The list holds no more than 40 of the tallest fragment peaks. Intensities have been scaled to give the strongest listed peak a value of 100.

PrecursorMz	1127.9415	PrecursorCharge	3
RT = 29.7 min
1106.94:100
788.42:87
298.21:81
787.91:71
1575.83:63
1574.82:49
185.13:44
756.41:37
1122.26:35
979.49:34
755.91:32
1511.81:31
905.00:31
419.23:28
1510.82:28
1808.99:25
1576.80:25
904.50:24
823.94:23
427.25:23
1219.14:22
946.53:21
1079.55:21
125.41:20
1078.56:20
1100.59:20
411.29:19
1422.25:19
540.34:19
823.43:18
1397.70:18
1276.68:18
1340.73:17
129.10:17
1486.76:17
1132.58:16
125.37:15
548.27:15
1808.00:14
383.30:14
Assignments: 129.10: y1-H2O, 185.13: b2, 298.21: b3, 383.30: a4, 411.29: b4, 419.23: y4, 427.25: int(ALIE), 540.34: b5, 548.27: y5, 787.91: y15^2, 788.42: y15^2 M+1, 823.43: y16^2, 823.94: y16^2 M+1, 904.50: b16^2, 905.00: b16^2 M+1, 946.53: b8, 979.49: y9, 1078.56: y10, 1079.55: y10 M+1, 1122.26: precursor-NH3^3, 1132.58: b10, 1510.82: y15-CH4SO, 1574.82: y15, 1575.83: y15 M+1
Interpretation: IALIEYKDGEKSYILAPTGLQVGM(ox)KVESGQK
Assignment confidence: 90%
Modifications: oxidation on M24
Error: +3.7 ppm
Cleavages seen: 12 of 30
Source protein: Large ribosomal subunit protein uL2 (rplB, B2UMT7)
Protein's organism: Akkermansia muciniphila
Observed mass: 3380.803 Da
Order not shown by the fragments: I1-A2, Y6-D8, G9-E10, K11-L15, P17-Q21, G23-V26, S28-K31

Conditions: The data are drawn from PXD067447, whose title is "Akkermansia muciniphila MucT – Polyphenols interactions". Sample organism: Akkermansia muciniphila ATCC BAA-835. Experimental condition: strain: MucT (ATCC BAA-835); material: cells; medium: basal medium; treatment: vehicle control; time: 21 h. Proteins were subjected to digestion with trypsin. Which instrument and fragmentation? Orbitrap Exploris 480 and HCD.